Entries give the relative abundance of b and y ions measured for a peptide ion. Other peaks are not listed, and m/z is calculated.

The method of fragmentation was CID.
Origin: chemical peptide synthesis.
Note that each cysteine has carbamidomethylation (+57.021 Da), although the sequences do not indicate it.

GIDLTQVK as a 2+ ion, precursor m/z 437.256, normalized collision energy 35
147.113, 3.0% <y1>
171.113, 22.0% <b2>
246.181, 4.0% <y2>
286.140, 14.0% <b3>
352.203, 3.0% <y6++>
374.240, 8.0% <y3>
399.224, 12.0% <b4>
475.287, 25.0% <y4>
500.271, 6.0% <b5>
588.372, 16.0% <y5>
628.330, 3.0% <b6>
703.398, 100.0% <y6>
727.398, 11.0% <b7>

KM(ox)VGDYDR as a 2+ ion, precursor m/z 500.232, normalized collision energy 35
175.119, 21.0% <y1>
276.138, 9.0% <b2>
290.146, 2.0% <y2>
375.206, 6.0% <b3>
432.228, 3.0% <b4>
436.184, 15.0% <y7++>
453.209, 65.0% <y3>
547.254, 36.0% <b5>
568.236, 4.0% <y4>
625.258, 41.0% <y5>
710.318, 2.0% <b6>
724.326, 67.0% <y6>
825.345, 27.0% <b7>
871.361, 100.0% <y7>

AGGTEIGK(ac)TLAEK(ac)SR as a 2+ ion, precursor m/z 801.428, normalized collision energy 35
262.151, 7.0% <y2>
287.135, 1.0% <b4>
416.178, 6.0% <b5>
432.257, 23.0% <y3>
529.262, 9.0% <b6>
561.299, 44.0% <y4>
586.283, 4.0% <b7>
632.336, 49.0% <y5>
658.364, 2.0% <y11++>
708.888, 2.0% <y12++>
737.399, 6.0% <y13++>
745.420, 29.0% <y6>
756.389, 14.0% <b8>
765.910, 1.0% <y14++>
846.468, 61.0% <y7>
857.436, 5.0% <b9>
970.520, 11.0% <b10>
1016.573, 18.0% <y8>
1041.557, 17.0% <b11>
1073.595, 100.0% <y9>
1170.600, 13.0% <b12>
1186.679, 30.0% <y10>
1315.722, 4.0% <y11>
1340.706, 11.0% <b13>
1427.738, 5.0% <b14>

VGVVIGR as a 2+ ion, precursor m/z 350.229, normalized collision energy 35
157.097, 14.0% <b2>
175.119, 8.0% <y1>
232.140, 18.0% <y2>
256.166, 41.0% <b3>
272.184, 25.0% <y5++>
300.695, 100.0% <y6++>
345.224, 52.0% <y3>
355.234, 6.0% <b4>
444.293, 71.0% <y4>
468.318, 13.0% <b5>
525.340, 1.0% <b6>
543.361, 27.0% <y5>
600.383, 20.0% <y6>

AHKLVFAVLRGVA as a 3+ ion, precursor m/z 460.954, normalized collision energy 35
169.103, 19.8% <b3++>
189.123, 2.3% <y2>
209.103, 11.6% <b2>
246.145, 1.2% <y3>
258.169, 2.3% <y5++>
275.179, 4.7% <b5++>
307.703, 31.4% <y6++>
337.198, 3.5% <b3>
343.221, 7.0% <y7++>
348.713, 38.4% <b6++>
384.232, 61.6% <b7++>
402.246, 51.2% <y4>
416.756, 33.7% <y8++>
433.766, 81.4% <b8++>
450.282, 8.1% <b4>
490.308, 7.0% <b9++>
515.330, 100.0% <y5>
522.832, 5.8% <y10++>
549.351, 26.7% <b5>
568.359, 23.3% <b10++>
586.879, 37.2% <y11++>
596.869, 43.0% <b11++>
614.398, 73.2% <y6>
646.404, 67.4% <b12++>
655.409, 15.1% <y12++>
685.436, 39.5% <y7>
696.419, 14.0% <b6>
767.456, 15.1% <b7>
832.504, 4.7% <y8>
866.525, 2.3% <b8>

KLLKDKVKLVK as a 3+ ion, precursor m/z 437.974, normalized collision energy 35
147.113, 3.1% <y1>
242.186, 1.6% <b2>
355.270, 6.2% <b3>
357.765, 20.3% <y6++>
359.265, 3.1% <y3>
363.747, 6.2% <b6++>
413.281, 3.1% <b7++>
415.279, 4.7% <y7++>
477.329, 1.6% <b8++>
479.326, 3.1% <y8++>
487.360, 4.7% <y4>
533.871, 3.1% <b9++>
535.868, 32.8% <y9++>
583.405, 53.1% <b10++>
586.429, 6.2% <y5>
592.410, 100.0% <y10++>
598.392, 4.7% <b5>

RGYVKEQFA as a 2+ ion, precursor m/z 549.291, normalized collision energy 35
237.123, 15.0% <y2>
302.682, 2.0% <b5++>
361.198, 1.0% <y6++>
365.182, 4.0% <y3>
367.203, 20.0% <b6++>
377.193, 13.0% <b3>
431.233, 27.0% <b7++>
471.240, 3.0% <y8++>
476.262, 100.0% <b4>
494.225, 11.0% <y4>
504.767, 70.0% <b8++>
604.357, 46.0% <b5>
622.320, 11.0% <y5>
721.388, 3.0% <y6>
733.399, 37.0% <b6>
861.458, 29.0% <b7>
941.473, 4.0% <y8>

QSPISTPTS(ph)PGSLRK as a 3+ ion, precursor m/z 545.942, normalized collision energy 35
216.098, 9.0% <b2>
280.679, 2.0% <y5++>
303.214, 2.0% <y2>
329.206, 39.0% <y6++>
412.705, 3.0% <y7++>
416.298, 14.0% <y3>
426.235, 3.0% <b4>
463.229, 8.0% <y8++>
503.330, 5.0% <y4>
511.755, 100.0% <y9++>
513.267, 21.0% <b5>
560.352, 3.0% <y5>
562.279, 32.0% <y10++>
605.795, 55.0% <y11++>
657.404, 4.0% <y6>
662.337, 15.0% <y12++>
711.367, 68.0% <b7>
754.379, 3.0% <y14++>

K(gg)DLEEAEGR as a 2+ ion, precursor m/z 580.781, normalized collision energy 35
175.119, 4.0% <y1>
232.140, 34.0% <y2>
281.135, 1.0% <y5++>
300.653, 30.0% <b4++>
358.172, 41.0% <b2>
361.183, 29.0% <y3>
365.174, 1.0% <b5++>
432.220, 47.0% <y4>
459.712, 2.0% <y8++>
465.214, 4.0% <b7++>
471.256, 36.0% <b3>
493.725, 11.0% <b8++>
561.263, 76.0% <y5>
600.299, 27.0% <b4>
690.305, 72.0% <y6>
729.341, 32.0% <b5>
800.378, 8.0% <b6>
803.389, 100.0% <y7>
918.416, 24.0% <y8>
929.421, 31.0% <b7>
986.443, 2.0% <b8>

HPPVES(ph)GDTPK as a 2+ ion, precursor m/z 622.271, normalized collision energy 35
235.119, 28.0% <b2>
244.166, 9.0% <y2>
259.134, 2.0% <y5++>
345.213, 13.0% <y3>
431.240, 3.0% <b4>
456.689, 3.0% <y8++>
460.240, 1.0% <y4>
500.692, 4.0% <b9++>
505.216, 71.0% <y9++>
517.262, 7.0% <y5>
549.219, 4.0% <b10++>
553.742, 100.0% <y10++>
560.283, 5.0% <b5>
684.260, 6.0% <y6>
784.303, 1.0% <b7>
813.303, 1.0% <y7>
899.329, 5.0% <b8>
912.371, 4.0% <y8>
1000.377, 7.0% <b9>
1009.424, 29.0% <y9>
1097.430, 2.0% <b10>
1106.477, 2.0% <y10>

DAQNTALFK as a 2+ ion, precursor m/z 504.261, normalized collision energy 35
147.113, 4.2% <y1>
187.071, 19.8% <b2>
294.181, 50.0% <y2>
315.130, 15.6% <b3>
407.265, 30.2% <y3>
411.229, 100.0% <y7++>
429.173, 11.5% <b4>
446.748, 12.5% <y8++>
478.302, 34.4% <y4>
530.221, 12.5% <b5>
579.350, 28.1% <y5>
601.258, 10.4% <b6>
693.393, 100.0% <y6>
714.342, 20.8% <b7>
821.452, 42.7% <y7>
861.410, 20.8% <b8>

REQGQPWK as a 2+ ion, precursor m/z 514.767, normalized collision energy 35
147.113, 2.0% <y1>
286.151, 6.0% <b2>
300.148, 4.0% <b5++>
333.192, 6.0% <y2>
348.675, 3.0% <b6++>
414.210, 7.0% <b3>
430.245, 50.0% <y3>
436.717, 6.0% <y7++>
441.714, 5.0% <b7++>
471.231, 8.0% <b4>
599.290, 100.0% <b5>
615.325, 2.0% <y5>
696.342, 5.0% <b6>
743.383, 2.0% <y6>
872.426, 3.0% <y7>
882.422, 36.0% <b7>